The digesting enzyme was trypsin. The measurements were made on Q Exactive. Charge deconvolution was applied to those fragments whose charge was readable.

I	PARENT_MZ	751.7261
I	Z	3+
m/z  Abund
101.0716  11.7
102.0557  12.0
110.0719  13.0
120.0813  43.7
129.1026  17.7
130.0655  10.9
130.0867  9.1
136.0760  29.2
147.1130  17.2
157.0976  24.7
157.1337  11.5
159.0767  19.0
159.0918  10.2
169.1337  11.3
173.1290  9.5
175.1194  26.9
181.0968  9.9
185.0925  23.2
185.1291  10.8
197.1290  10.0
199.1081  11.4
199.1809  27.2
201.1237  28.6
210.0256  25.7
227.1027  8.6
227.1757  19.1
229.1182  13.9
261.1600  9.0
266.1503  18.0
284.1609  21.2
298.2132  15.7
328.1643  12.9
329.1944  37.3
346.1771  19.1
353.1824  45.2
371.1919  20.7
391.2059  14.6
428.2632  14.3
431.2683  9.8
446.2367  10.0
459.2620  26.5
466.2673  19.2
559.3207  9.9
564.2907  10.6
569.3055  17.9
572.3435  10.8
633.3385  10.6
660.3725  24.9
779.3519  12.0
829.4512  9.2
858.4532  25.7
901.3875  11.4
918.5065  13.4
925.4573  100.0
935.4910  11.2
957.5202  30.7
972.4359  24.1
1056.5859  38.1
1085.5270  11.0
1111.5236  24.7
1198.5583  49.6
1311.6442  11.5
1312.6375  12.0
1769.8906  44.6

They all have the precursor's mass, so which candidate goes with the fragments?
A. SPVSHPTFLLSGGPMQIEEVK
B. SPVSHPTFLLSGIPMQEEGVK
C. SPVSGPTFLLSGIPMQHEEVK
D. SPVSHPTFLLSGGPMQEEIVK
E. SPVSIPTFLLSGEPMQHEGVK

Answer: E

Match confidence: almost certain
Peak labels: {"imm Q": 101.0716, "imm E": 102.0557, "imm H": 110.0719, "imm F": 120.0813, "y(1)-H2O": 129.1026, "y(1)-NH3": 130.0867, "y(1)": 147.1130, "a(2)": 157.0976, "internal PV-CO": 169.1337, "internal SI-CO": 173.1290, "internal PT-H2O": 181.0968, "b(2)": 185.0925, "internal PV": 197.1290, "internal PT": 199.1081, "internal LL-CO": 199.1809, "internal SI": 201.1237, "internal EP": 227.1027, "internal LL": 227.1757, "internal FL": 261.1600, "b(3)-H2O": 266.1503, "b(3)": 284.1609, "internal PTF-H2O": 328.1643, "internal PTF": 346.1771, "b(4)-H2O": 353.1824, "b(4)": 371.1919, "internal IPTF": 459.2620, "b(5)-H2O": 466.2673, "y(5)": 569.3055, "internal PTFLL": 572.3435, "b(8)": 829.4512, "y(8)": 925.4573, "y(10)": 1111.5236, "y(11)": 1198.5583, "y(12)": 1311.6442, "y(12) isotope": 1312.6375, "y(16)": 1769.8906}